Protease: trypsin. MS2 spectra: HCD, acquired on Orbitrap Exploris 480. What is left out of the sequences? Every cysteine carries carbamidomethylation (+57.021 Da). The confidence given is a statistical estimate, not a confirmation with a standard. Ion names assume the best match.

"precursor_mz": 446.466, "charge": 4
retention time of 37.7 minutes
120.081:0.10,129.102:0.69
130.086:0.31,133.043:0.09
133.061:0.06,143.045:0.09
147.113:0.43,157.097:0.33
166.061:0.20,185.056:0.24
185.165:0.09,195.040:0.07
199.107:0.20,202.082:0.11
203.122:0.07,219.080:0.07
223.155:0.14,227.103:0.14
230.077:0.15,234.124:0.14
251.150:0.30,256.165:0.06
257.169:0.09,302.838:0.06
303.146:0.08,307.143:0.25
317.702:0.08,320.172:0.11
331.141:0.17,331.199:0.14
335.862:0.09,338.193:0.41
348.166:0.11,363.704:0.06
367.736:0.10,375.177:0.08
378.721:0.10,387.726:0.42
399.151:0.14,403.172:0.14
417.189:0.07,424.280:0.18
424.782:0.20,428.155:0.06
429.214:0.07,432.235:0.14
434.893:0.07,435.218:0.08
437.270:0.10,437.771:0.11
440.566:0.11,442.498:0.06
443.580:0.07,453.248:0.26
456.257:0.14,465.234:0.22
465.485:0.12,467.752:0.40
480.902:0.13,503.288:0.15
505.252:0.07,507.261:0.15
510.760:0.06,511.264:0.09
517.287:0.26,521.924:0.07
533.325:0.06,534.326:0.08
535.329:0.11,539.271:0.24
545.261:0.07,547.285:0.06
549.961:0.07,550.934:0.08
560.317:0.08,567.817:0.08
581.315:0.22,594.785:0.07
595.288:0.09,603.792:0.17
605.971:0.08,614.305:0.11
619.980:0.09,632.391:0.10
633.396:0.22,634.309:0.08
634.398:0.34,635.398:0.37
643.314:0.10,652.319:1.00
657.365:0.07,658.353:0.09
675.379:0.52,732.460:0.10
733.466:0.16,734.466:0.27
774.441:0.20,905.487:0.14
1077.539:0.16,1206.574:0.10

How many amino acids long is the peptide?
16 amino acid residues.

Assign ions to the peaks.
y1-H2O 129.102; y1-NH3 130.086; y1 147.113; y3-H2O²⁺ 157.097; a2 202.082; b2 230.077; y3 331.199; y6²⁺ 338.193; y7-H2O²⁺ 378.721; y7²⁺ 387.726; int(PEGD) 399.151; y12³⁺ 435.218; y8²⁺ 453.248; y13³⁺ 480.902; y9²⁺ 510.760; y10²⁺ 539.271; y11-H2O²⁺ 594.785; y11-H2O²⁺ iso1 595.288; y11²⁺ 603.792; y12-H2O²⁺ 643.314; y12²⁺ 652.319; y6-H2O 657.365; y6-NH3 658.353; y6 675.379; y7 774.441; y8 905.487; y10 1077.539; y11 1206.574

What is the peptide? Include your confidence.
DNLHPEGDMVSRTPSK (very high)

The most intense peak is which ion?
m/z 652.319 is labelled y12²⁺, which refers to the last 12 residues (PEGDMVSRTPSK), charge 2+.

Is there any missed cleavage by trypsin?
No cut occurred after R12, so the count is 1.

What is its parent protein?
Titin isoform X1 (LOC113495447, A0A7E5VNR1), residues 3658 to 3673.

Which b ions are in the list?
b2.